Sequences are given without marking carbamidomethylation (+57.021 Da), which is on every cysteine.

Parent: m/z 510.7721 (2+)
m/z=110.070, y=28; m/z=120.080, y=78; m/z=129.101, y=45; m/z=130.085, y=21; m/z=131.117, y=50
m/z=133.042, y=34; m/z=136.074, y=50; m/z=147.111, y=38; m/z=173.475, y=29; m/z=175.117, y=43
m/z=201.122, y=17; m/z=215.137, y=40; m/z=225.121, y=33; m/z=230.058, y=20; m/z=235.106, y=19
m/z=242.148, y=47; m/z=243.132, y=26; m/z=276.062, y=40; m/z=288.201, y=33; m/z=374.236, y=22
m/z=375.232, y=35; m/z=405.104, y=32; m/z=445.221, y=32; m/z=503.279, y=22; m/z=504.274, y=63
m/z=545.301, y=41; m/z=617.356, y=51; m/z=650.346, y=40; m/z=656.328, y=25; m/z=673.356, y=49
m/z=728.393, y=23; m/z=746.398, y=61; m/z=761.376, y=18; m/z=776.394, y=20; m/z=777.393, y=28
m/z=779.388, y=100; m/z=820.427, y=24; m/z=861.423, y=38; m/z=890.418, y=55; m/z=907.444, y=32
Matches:
1. LQEFENIK	firm
Modifications: none
Molecular formula: C46H73N11O15
Monoisotopic mass: 1019.5288 Da
Precursor error: +0.9 ppm
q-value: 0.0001
Protein match: Collagen alpha-6(VI) chain (H4Q32_017381, A0ABQ8LZM1)
Residues: 934-941
Organism: Labeo rohita
Order not fixed by the main ion series: N6-I7
Peak identities:
779.388	y6
120.080	immonium F
890.418	y7-NH3
242.148	b2
129.101	y1-H2O
650.346	y5
147.111	y1
225.121	b2-NH3
907.444	y7
445.221	y7-H2O++
503.279	y4
374.236	y3
130.085	y1-NH3
761.376	y6-H2O

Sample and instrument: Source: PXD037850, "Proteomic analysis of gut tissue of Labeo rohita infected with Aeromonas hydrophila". The sample derives from Labeo rohita. Recorded for this sample: material: intestine tissue; treatment: vehicle (PBS injection); time: 48 hours post infection. Peptides were generated by digestion with trypsin. These are HCD spectra acquired on Orbitrap Fusion.